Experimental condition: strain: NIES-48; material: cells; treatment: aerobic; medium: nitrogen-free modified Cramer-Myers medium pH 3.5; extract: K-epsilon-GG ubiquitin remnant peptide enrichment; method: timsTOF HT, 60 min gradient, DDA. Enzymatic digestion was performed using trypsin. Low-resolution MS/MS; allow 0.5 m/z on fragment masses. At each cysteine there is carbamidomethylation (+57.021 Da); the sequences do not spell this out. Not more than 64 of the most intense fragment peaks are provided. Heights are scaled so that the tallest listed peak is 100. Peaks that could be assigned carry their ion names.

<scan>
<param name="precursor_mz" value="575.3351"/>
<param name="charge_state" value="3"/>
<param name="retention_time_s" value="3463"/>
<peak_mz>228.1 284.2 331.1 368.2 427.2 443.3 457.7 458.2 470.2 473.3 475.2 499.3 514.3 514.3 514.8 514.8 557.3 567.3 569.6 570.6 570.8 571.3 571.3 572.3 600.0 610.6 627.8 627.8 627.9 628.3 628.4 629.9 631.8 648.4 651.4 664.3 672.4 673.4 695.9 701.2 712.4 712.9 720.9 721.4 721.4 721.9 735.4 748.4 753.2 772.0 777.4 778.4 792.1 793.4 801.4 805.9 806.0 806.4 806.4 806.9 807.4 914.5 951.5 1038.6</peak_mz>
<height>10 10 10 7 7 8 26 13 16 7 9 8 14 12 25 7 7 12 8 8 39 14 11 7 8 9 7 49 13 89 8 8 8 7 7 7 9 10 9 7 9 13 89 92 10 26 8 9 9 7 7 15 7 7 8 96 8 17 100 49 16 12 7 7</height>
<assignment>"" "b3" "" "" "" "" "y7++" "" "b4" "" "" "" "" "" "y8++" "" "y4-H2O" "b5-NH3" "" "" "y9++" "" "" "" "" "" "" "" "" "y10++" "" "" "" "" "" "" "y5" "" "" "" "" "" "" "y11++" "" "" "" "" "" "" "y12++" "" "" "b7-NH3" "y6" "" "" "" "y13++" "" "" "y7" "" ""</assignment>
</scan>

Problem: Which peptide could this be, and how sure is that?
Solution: IGLWNLLLEPFRPR
Confidence in the match: 99%
Other contenders: none

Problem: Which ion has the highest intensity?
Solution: It is y13++ at m/z 806.4: the last 13 residues (GLWNLLLEPFRPR), charge 2+.